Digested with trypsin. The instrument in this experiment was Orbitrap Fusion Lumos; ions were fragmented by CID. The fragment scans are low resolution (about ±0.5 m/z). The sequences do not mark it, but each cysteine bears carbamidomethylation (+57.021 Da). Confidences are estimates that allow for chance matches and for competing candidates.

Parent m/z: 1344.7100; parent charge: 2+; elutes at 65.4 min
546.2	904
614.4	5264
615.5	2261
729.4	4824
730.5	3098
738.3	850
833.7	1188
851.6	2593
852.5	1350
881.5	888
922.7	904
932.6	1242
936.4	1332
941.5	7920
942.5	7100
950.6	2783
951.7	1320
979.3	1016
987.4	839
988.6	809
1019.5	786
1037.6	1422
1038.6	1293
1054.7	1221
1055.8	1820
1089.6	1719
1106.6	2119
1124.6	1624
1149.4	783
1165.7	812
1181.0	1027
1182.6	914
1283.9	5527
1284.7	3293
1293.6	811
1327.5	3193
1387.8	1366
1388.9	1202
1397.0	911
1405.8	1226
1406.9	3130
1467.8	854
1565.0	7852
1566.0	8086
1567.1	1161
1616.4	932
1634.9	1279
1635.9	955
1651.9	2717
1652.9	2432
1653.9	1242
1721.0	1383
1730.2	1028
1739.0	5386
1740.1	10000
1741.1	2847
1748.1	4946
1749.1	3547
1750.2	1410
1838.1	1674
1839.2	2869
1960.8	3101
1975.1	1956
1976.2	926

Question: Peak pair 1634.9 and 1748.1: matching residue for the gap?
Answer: The gap is 113.2, which matches leucine or isoleucine (L/I), residue mass 113.1.

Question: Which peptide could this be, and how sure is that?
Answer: SLEIGVDHVSSPAITQLPDDVLVQR
ID confidence: very strong

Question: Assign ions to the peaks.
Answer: y5 614.4, y5 isotope 615.5, y6 729.4, b8-H2O 833.7, b8 851.6, b8 isotope 852.5, a9 922.7, b9-H2O 932.6, y8 941.5, b9 950.6, b9 isotope 951.7, y18-H2O²⁺ 979.3, b10-H2O 1019.5, b10 1037.6, y9 1054.7, b11-H2O 1106.6, b11 1124.6, y10-NH3 1165.7, y10 1182.6, y11 1283.9, y11 isotope 1284.7, b14-H2O 1387.8, b14-H2O isotope 1388.9, y12 1397.0, b14 1405.8, y13 1467.8, y14 1565.0, y14 isotope 1566.0, b16 1634.9, b16 isotope 1635.9, y15 1651.9, y15 isotope 1652.9, y16-H2O 1721.0, y16 1739.0, b17 1748.1, b17 isotope 1749.1, y17 1838.1, y18 1975.1, y18 isotope 1976.2